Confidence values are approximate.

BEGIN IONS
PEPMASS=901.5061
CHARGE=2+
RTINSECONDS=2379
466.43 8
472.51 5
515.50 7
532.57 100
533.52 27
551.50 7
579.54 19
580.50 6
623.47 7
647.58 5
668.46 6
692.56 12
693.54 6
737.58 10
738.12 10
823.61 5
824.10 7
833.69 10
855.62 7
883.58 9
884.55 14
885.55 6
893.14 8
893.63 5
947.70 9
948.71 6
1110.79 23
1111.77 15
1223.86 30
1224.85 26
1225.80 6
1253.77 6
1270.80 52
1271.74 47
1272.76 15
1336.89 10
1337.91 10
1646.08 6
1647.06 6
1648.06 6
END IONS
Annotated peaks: 532.57: y2 +K[TMT6plex]R; 647.58: y3 +D; 833.69: y5 +SV; 947.70: y6 +N; 1110.79: y7 +Y; 1223.86: y8 +I; 1336.89: y9 +I; 737.58: y10 2+ +H; 1646.08: y12 +TA; 823.61: y12 2+; 466.43: b5; 579.54: b6 +I; 692.56: b7 +I; 855.62: b8 +Y; 1270.80: b12; 515.50: y2-NH3; 1253.77: b12-NH3; 551.50: a6; 533.52: y2 13C; 580.50: b6 13C; 693.54: b7 13C; 948.71: y6 13C; 1111.77: y7 13C; 1224.85: y8 13C; 1271.74: b12 13C; 1337.91: y9 13C; 1647.06: y12 13C
Potential peptides: {"VGTAHIIYNSVDK[TMT6plex]R": "99%"}
Monoisotopic mass: 1801.0049 Da | Explained intensity: 82% | Cleavages seen: 9 of 13 | Residues the ladder does not order: V1-G2, T3-A4, S10-V11, K13-R14

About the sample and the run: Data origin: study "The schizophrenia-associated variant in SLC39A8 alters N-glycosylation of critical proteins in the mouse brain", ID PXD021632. Sample details: organism: Mus musculus; material: cerebral cortex; time: adult; extract: N-glycopeptides (HILIC and multi-lectin enrichment, PNGase F deglycosylated); fraction: 8. Digestion was done with trypsin. How were the spectra acquired? On Orbitrap Fusion Lumos, using CID. Fragment tolerance: 0.5 m/z.